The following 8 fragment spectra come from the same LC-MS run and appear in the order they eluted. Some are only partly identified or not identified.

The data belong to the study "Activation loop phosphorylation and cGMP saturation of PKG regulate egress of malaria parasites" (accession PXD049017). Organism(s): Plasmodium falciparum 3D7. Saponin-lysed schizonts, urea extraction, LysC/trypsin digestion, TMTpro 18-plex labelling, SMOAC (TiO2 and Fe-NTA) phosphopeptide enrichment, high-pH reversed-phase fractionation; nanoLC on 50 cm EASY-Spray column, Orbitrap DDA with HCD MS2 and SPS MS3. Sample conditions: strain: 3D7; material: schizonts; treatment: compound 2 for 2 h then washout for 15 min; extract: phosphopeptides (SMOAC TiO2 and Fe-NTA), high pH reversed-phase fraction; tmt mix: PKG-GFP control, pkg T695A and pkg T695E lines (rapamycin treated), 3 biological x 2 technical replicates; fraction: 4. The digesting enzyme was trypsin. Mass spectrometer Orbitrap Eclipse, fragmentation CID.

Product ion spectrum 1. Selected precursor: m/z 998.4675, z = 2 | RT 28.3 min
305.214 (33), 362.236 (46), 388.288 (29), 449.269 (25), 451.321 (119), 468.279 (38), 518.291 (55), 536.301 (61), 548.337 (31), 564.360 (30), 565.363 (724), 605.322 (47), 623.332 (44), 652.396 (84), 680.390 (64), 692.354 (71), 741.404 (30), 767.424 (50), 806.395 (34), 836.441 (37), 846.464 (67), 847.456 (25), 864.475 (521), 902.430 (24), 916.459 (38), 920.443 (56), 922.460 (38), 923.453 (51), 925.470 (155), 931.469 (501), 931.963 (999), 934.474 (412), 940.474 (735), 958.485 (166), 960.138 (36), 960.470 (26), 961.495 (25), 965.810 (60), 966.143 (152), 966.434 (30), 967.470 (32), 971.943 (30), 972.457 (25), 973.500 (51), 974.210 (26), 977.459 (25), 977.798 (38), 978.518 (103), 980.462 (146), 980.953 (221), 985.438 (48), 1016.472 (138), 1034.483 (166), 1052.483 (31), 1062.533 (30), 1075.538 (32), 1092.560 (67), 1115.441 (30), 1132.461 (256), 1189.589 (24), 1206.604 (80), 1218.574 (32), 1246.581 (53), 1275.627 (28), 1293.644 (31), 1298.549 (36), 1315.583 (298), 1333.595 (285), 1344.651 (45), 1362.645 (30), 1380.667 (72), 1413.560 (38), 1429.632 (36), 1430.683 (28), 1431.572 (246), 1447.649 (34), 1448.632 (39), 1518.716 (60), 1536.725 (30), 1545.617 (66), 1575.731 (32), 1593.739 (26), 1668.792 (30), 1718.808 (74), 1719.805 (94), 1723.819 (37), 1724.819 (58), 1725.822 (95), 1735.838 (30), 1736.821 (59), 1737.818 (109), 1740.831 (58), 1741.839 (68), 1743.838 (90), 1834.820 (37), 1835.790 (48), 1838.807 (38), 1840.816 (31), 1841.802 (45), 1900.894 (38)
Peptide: [TMTpro]-GSSSS[Phospho]NNNPSDNK[TMTpro] (highly likely, 90%); alternatively [TMTpro]-GSSS[Phospho]SNNNPSDNK[TMTpro] (less likely, 5%)
Too few site-determining ions to place the modification firmly.
Modified residues: a TMTpro tag on the N-terminus, phosphorylation on S5 and a TMTpro tag on K13; Calculated monoisotopic mass: 1994.9192 Da; Intensity explained: 36%
Peaks accounted for (first sequence):
m/z 305.214: cleaved tag
m/z 362.236: b1
m/z 449.269: b2
m/z 451.321: y1
m/z 518.291: b3-H2O
m/z 536.301: b3
m/z 548.337: y2-NH3
m/z 565.363: y2
m/z 605.322: b4-H2O
m/z 623.332: b4
m/z 680.390: y3
m/z 692.354: b5-H3PO4
m/z 767.424: y4
m/z 806.395: b6-H3PO4
m/z 846.464: y5-H2O
m/z 847.456: y5-NH3
m/z 864.475: y5
m/z 920.443: b7-H3PO4
m/z 961.495: y6-NH3
m/z 978.518: y6
m/z 1034.483: b8-H3PO4
m/z 1075.538: y7-NH3
m/z 1092.560: y7
m/z 1115.441: b8-NH3
m/z 1132.461: b8
m/z 1189.589: y8-NH3
m/z 1206.604: y8
m/z 1218.574: b10-H3PO4
m/z 1275.627: y9-H3PO4
m/z 1333.595: b11-H3PO4
m/z 1413.560: b11-H2O
m/z 1431.572: b11
m/z 1447.649: b12-H3PO4
m/z 1536.725: y12-H3PO4
m/z 1545.617: b12

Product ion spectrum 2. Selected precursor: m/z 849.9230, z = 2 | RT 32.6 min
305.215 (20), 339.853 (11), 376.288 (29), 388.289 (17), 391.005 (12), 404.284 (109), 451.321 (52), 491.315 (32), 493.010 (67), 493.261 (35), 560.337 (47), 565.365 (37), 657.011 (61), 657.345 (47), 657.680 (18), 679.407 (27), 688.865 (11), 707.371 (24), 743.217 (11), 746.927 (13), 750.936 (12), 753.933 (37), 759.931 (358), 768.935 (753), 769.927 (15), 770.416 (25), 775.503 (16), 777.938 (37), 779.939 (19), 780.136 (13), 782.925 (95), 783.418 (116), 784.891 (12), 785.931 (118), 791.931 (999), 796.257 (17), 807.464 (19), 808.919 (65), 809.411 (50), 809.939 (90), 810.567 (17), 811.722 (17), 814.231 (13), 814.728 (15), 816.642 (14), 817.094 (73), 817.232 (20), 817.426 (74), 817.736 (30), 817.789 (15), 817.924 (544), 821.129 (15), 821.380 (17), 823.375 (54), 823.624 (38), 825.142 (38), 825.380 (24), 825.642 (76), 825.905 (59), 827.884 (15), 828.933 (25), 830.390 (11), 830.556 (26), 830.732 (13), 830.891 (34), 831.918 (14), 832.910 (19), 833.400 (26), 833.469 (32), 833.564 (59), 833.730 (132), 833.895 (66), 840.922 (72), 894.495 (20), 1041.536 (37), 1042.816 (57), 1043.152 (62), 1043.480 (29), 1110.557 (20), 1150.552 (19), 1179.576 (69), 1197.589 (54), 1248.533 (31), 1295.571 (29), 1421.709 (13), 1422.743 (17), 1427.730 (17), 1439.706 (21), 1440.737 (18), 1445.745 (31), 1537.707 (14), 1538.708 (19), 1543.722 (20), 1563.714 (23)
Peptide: [TMTpro]-VSS[Phospho]M[Oxidation]SQNNK[TMTpro] (highly likely, 90%)
Modified residues: a TMTpro tag on the N-terminus, phosphorylation on S3, oxidation on M4 and a TMTpro tag on K9; Calculated monoisotopic mass: 1697.8305 Da; Intensity explained: 21%
Peaks accounted for:
m/z 305.215: cleaved tag
m/z 376.288: a1
m/z 404.284: b1
m/z 451.321: y1
m/z 491.315: b2
m/z 560.337: b3-H3PO4
m/z 565.365: y2
m/z 679.407: y3
m/z 707.371: b4-H3PO4
m/z 807.464: y4
m/z 817.924: precursor-CH4SO^2
m/z 840.922: precursor-H2O^2
m/z 894.495: y5
m/z 1041.536: y6
m/z 1110.557: y7-H3PO4
m/z 1150.552: b8-H3PO4
m/z 1197.589: y8-H3PO4
m/z 1248.533: b8
m/z 1295.571: y8

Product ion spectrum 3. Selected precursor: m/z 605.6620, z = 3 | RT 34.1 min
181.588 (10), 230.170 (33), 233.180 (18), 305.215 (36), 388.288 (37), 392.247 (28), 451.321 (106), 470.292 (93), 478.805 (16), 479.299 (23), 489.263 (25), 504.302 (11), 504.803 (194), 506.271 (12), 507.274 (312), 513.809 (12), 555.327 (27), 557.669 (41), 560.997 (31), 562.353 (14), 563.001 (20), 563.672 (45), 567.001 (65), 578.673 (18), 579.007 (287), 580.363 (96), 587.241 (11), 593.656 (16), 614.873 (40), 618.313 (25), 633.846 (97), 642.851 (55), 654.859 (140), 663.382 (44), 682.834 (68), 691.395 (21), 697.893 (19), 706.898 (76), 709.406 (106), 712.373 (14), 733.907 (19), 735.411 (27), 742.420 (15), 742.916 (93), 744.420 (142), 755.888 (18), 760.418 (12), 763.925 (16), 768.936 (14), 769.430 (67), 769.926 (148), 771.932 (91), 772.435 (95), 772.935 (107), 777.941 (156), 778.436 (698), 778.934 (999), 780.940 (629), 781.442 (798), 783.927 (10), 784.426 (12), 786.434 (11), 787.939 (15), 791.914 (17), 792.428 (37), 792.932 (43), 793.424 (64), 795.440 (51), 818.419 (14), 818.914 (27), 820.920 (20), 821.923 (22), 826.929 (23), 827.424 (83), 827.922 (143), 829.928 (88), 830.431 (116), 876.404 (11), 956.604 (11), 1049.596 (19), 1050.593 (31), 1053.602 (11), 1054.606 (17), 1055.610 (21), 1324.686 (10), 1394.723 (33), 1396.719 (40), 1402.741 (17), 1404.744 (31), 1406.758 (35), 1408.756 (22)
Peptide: [TMTpro]-SDK[TMTpro]S[Phospho]EEK[TMTpro] (almost certain, 99%)
Modified residues: a TMTpro tag on the N-terminus, a TMTpro tag on K3, phosphorylation on S4 and a TMTpro tag on K7; Calculated monoisotopic mass: 1813.9644 Da; Intensity explained: 19%
Peaks accounted for:
m/z 305.215: cleaved tag
m/z 392.247: b1
m/z 451.321: y1
m/z 470.292: b3^2
m/z 489.263: b2-H2O
m/z 504.803: b4-H3PO4^2
m/z 507.274: b2
m/z 562.353: y2-H2O
m/z 580.363: y2
m/z 618.313: b5^2
m/z 633.846: b6-H3PO4^2
m/z 654.859: y5^2
m/z 663.382: y6-H3PO4^2
m/z 682.834: b6^2
m/z 691.395: y3-H2O
m/z 709.406: y3
m/z 712.373: y6^2
m/z 876.404: y4

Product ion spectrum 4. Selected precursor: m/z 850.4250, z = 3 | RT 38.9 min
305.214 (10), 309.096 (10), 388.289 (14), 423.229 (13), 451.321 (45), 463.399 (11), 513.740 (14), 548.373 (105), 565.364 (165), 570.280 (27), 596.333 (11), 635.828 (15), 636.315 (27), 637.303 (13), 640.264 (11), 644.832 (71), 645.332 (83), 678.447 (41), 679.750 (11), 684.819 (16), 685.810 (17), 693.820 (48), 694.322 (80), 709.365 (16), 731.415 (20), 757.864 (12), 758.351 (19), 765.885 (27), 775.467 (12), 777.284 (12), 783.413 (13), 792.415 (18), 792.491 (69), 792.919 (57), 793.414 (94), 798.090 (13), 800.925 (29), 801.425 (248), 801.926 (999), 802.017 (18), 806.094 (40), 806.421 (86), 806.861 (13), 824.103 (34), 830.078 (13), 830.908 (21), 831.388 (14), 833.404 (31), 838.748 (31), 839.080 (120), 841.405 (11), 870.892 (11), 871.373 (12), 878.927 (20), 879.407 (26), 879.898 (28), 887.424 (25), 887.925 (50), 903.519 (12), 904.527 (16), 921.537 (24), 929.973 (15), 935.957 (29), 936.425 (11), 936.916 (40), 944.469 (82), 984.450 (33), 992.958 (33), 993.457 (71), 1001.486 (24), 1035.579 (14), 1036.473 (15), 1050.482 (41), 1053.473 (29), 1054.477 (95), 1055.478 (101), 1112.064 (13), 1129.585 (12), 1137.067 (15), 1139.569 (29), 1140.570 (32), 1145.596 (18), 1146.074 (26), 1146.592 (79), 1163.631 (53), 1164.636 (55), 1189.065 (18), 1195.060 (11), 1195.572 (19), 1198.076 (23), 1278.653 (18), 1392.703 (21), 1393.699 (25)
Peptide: [TMTpro]-RSNS[Phospho]NTINDQNENINK[TMTpro] (about even, 50%); alternatively [TMTpro]-RS[Phospho]NSNTINDQNENINK[TMTpro] (less likely, 35%); alternatively [TMTpro]-RSNSNT[Phospho]INDQNENINK[TMTpro] (less likely, 10%)
Too few site-determining ions to place the modification firmly.
Peaks accounted for (first sequence):
m/z 305.214: cleaved tag
m/z 423.229: b5-H3PO4^2
m/z 451.321: y1
m/z 513.740: b6-H2O^2
m/z 565.364: y2
m/z 570.280: b7-H2O^2
m/z 636.315: b8^2
m/z 644.832: b9-H3PO4^2
m/z 645.332: b9-H3PO4^2+i
m/z 678.447: y3
m/z 684.819: b9-H2O^2
m/z 693.820: b9^2
m/z 694.322: b9^2+i
m/z 731.415: b4-H3PO4
m/z 757.864: b10^2
m/z 765.885: b11-H3PO4^2
m/z 775.467: y4-NH3
m/z 792.491: y4
m/z 870.892: b12-NH3^2
m/z 879.407: b12^2
m/z 887.424: b13-H3PO4^2
m/z 887.925: b13-H3PO4^2+i
m/z 903.519: y5-H2O
m/z 921.537: y5
m/z 936.425: b13^2
m/z 984.450: b14-NH3^2
m/z 992.958: b14^2
m/z 993.457: b14^2+i
m/z 1035.579: y6
m/z 1036.473: y15-NH3^2
m/z 1139.569: b7-H2O
m/z 1140.570: b7-H2O+i
m/z 1163.631: y7
m/z 1164.636: y7+i
m/z 1278.653: y8
m/z 1392.703: y9
m/z 1393.699: y9+i

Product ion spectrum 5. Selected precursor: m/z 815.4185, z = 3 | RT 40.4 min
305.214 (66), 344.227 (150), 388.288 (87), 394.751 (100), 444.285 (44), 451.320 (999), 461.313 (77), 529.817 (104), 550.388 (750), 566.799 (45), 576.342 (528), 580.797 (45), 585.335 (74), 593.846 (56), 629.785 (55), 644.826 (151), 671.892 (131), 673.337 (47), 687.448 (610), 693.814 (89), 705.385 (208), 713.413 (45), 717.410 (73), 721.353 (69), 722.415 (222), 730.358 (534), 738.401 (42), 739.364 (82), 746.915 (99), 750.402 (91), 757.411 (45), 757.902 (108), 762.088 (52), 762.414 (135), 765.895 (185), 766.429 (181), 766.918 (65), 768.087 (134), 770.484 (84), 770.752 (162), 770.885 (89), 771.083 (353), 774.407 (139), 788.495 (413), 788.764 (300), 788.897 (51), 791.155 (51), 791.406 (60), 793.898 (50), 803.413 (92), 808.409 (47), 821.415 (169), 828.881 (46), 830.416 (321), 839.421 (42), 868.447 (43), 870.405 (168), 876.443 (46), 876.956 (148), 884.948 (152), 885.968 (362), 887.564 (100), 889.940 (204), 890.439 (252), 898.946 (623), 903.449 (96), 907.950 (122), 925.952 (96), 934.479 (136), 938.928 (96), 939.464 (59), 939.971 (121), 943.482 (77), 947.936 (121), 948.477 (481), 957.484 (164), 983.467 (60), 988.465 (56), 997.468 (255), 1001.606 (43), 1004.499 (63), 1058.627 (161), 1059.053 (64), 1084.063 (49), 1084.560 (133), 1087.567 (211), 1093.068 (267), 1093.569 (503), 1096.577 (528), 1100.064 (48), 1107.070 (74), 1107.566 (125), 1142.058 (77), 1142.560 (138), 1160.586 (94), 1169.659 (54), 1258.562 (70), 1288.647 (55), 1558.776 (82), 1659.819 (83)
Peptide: [TMTpro]-RDES[Phospho]ETGVQGNVTHVK[TMTpro] (about even, 60%); alternatively [TMTpro]-RDESET[Phospho]GVQGNVTHVK[TMTpro] (about even, 40%)
Too few site-determining ions to place the modification firmly.
Peaks accounted for (first sequence):
m/z 305.214: cleaved tag
m/z 344.227: y3^2
m/z 394.751: y4^2
m/z 444.285: y5^2
m/z 451.320: y1
m/z 461.313: b1
m/z 529.817: y7^2
m/z 550.388: y2
m/z 576.342: b2
m/z 580.797: b8-H3PO4^2
m/z 585.335: y8-NH3^2
m/z 593.846: y8^2
m/z 629.785: b8^2
m/z 644.826: b9-H3PO4^2
m/z 671.892: y10^2
m/z 673.337: b10-H3PO4^2
m/z 687.448: y3
m/z 693.814: b9^2
m/z 705.385: b3
m/z 713.413: y11-H2O^2
m/z 722.415: y11^2
m/z 730.358: b11-H3PO4^2
m/z 770.484: y4-H2O
m/z 774.407: b4-H3PO4
m/z 788.495: y4
m/z 828.881: b12^2
m/z 830.416: b13-H3PO4^2
m/z 870.405: b13-H2O^2
m/z 885.968: y14-H3PO4^2
m/z 887.564: y5
m/z 898.946: b14-H3PO4^2
m/z 903.449: b5-H3PO4
m/z 925.952: y14-H2O^2
m/z 938.928: b14-H2O^2
m/z 943.482: y15-H3PO4^2
m/z 947.936: b14^2
m/z 948.477: b15-H3PO4^2
m/z 983.467: y15-H2O^2
m/z 988.465: b15-H2O^2
m/z 997.468: b15^2
m/z 1001.606: y6
m/z 1004.499: b6-H3PO4
m/z 1058.627: y7
m/z 1160.586: b8-H3PO4
m/z 1169.659: y8-NH3
m/z 1258.562: b8
m/z 1288.647: b9-H3PO4
m/z 1558.776: b12-H3PO4
m/z 1659.819: b13-H3PO4

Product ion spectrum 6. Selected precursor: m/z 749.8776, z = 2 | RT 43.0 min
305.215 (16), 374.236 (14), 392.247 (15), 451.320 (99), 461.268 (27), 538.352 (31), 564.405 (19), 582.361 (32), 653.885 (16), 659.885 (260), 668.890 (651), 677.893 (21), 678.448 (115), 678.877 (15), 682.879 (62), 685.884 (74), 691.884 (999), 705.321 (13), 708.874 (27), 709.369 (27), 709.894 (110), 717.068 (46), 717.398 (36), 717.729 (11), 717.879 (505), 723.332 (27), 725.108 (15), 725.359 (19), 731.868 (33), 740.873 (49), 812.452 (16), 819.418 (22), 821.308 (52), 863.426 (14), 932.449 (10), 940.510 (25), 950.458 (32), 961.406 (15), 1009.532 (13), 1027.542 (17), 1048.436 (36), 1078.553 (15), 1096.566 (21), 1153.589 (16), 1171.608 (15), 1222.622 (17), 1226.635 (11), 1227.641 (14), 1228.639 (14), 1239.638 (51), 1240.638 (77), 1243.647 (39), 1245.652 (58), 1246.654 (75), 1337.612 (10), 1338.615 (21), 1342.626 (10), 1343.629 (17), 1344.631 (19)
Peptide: [TMTpro]-S[Phospho]SM[Oxidation]DNIK[TMTpro] (about even, 45%); alternatively [TMTpro]-SS[Phospho]M[Oxidation]DNIK[TMTpro] (about even, 45%)
Too few site-determining ions to place the modification firmly.
Peaks accounted for (first sequence):
m/z 305.215: cleaved tag
m/z 451.320: y1
m/z 461.268: b2-H3PO4
m/z 564.405: y2
m/z 678.448: y3
m/z 717.879: precursor-CH4SO^2
m/z 723.332: b4-H3PO4
m/z 740.873: precursor-H2O^2
m/z 821.308: b4
m/z 940.510: y5
m/z 950.458: b6-H3PO4
m/z 1009.532: y6-H2O
m/z 1027.542: y6
m/z 1048.436: b6

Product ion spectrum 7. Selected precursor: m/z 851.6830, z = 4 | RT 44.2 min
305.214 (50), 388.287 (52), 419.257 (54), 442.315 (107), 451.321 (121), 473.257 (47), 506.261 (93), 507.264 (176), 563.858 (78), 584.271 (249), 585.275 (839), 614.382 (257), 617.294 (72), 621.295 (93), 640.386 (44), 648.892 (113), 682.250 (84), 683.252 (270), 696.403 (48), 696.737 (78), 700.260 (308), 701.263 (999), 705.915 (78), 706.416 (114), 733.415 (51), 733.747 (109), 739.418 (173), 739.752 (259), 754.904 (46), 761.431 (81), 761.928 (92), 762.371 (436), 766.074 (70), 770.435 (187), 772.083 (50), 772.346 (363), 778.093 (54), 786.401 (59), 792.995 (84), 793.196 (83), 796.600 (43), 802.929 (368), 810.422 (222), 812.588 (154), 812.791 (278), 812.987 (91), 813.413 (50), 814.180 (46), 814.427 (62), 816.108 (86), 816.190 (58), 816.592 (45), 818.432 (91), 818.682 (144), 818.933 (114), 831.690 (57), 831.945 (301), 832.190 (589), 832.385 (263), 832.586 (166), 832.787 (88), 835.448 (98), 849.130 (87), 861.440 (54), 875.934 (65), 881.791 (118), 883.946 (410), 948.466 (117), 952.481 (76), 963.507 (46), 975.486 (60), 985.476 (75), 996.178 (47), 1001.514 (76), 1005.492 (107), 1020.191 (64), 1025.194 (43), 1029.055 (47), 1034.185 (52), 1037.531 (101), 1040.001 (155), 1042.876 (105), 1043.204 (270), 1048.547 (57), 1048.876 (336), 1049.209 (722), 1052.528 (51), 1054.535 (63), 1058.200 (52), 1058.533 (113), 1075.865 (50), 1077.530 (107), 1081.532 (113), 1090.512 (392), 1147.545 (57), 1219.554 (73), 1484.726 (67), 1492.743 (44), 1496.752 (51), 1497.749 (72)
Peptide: [TMTpro]-NNNDVNDEK[TMTpro]DENS[Phospho]TNEK[TMTpro]K[TMTpro] (almost certain, 98%)
Modified residues: a TMTpro tag on the N-terminus, a TMTpro tag on K9, phosphorylation on S13, a TMTpro tag on K17 and a TMTpro tag on K18; Calculated monoisotopic mass: 3402.7047 Da; Intensity explained: 23%
Peaks accounted for:
m/z 305.214: cleaved tag
m/z 419.257: b1
m/z 442.315: y2^2
m/z 451.321: y1
m/z 563.858: y4^2
m/z 614.382: y5^2
m/z 648.892: y6-H3PO4^2
m/z 705.915: y7-H3PO4^2
m/z 706.416: y7-H3PO4^2+i
m/z 754.904: y7^2
m/z 762.371: b4
m/z 770.435: y8-H3PO4^2
m/z 772.083: y11^3
m/z 810.422: y12^3
m/z 861.440: b5
m/z 883.946: b10^2
m/z 948.466: b11^2
m/z 975.486: b6
m/z 1005.492: b12^2
m/z 1040.001: b13-H3PO4^2
m/z 1090.512: b7
m/z 1147.545: b15-H3PO4^2
m/z 1219.554: b8
m/z 1484.726: y17-NH3^2

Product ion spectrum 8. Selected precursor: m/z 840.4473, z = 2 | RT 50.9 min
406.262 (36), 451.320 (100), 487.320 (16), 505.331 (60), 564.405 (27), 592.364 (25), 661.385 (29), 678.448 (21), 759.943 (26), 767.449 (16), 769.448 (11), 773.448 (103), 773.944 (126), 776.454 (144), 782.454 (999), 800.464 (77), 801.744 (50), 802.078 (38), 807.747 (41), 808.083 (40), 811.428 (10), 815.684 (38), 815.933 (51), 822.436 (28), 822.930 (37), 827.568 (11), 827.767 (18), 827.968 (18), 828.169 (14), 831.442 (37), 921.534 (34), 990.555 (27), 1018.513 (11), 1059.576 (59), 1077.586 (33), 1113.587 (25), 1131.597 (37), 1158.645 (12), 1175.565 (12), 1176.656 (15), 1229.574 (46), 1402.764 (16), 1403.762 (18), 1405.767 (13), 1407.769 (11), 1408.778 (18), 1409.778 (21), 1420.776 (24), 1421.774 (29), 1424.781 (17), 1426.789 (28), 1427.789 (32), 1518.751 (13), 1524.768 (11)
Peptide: [TMTpro]-TVSS[Phospho]ENNIK[TMTpro] (almost certain, 98%)
Modified residues: a TMTpro tag on the N-terminus, phosphorylation on S4 and a TMTpro tag on K9; Calculated monoisotopic mass: 1678.8788 Da; Intensity explained: 20%
Peaks accounted for:
m/z 406.262: b1
m/z 451.320: y1
m/z 487.320: b2-H2O
m/z 505.331: b2
m/z 564.405: y2
m/z 592.364: b3
m/z 661.385: b4-H3PO4
m/z 678.448: y3
m/z 831.442: precursor-H2O^2
m/z 921.534: y5
m/z 990.555: y6-H3PO4
m/z 1018.513: b7-H3PO4
m/z 1077.586: y7-H3PO4
m/z 1131.597: b8-H3PO4
m/z 1175.565: y7
m/z 1176.656: y8-H3PO4
m/z 1229.574: b8